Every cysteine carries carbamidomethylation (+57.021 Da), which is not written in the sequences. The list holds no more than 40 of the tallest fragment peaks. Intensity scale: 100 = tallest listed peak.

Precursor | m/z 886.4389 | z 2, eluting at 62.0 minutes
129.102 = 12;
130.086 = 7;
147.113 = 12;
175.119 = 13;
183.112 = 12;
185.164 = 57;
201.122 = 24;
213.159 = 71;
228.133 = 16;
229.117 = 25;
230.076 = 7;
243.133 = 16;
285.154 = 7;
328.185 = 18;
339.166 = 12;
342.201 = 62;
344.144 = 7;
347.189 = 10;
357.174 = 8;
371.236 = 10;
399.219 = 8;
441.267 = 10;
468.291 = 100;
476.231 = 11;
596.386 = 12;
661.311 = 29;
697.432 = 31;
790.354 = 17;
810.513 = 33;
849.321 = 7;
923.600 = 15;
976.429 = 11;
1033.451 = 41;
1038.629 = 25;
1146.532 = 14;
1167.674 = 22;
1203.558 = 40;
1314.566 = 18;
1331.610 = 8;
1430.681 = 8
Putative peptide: VLEVQGLGWEGQEAEK (99%)
Chemical formula: C78H122N20O27; Calculated monoisotopic mass: 1770.8788 Da; Cleavages seen: 12 of 15; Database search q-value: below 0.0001; Organism: Mus musculus; Precursor neutral mass: 1770.863 Da; Residues whose order the peaks leave open: V1-L2, G11-Q12, A14-E15
Fragment annotation:
m/z 147.113: y1 +K
m/z 347.189: y3 +AE
m/z 476.231: y4 +E
m/z 661.311: y6 +GQ
m/z 790.354: y7 +E
m/z 976.429: y8 +W
m/z 1033.451: y9 +G
m/z 1146.532: y10 +L
m/z 1203.558: y11 +G
m/z 1331.610: y12 +Q
m/z 1430.681: y13 +V
m/z 213.159: b2 +VL
m/z 342.201: b3 +E
m/z 441.267: b4 +V
m/z 129.102: y1-18
m/z 130.086: y1-17
m/z 185.164: a2
m/z 228.133: int. VQ
m/z 243.133: int. LE
m/z 285.154: int. VQG
m/z 339.166: int. EVQ-18
m/z 357.174: int. EVQ
Probable co-eluting peptide: VEDNFEDIITKPPVR, 2+, precursor 886.46. Ions: y1 175.119, b2 229.117, b3 344.144, y3 371.236, y4 468.291, y5 596.386, y6 697.432, y7 810.513, b7 849.321, y8 923.600, y9 1038.629

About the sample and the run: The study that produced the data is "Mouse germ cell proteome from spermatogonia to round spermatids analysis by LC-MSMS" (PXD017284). The sample material stems from Mus musculus. Sample conditions: material: male germ cells; fraction: fraction 1. Digestion enzyme: trypsin. Recorded with HCD fragmentation (instrument: Q Exactive HF).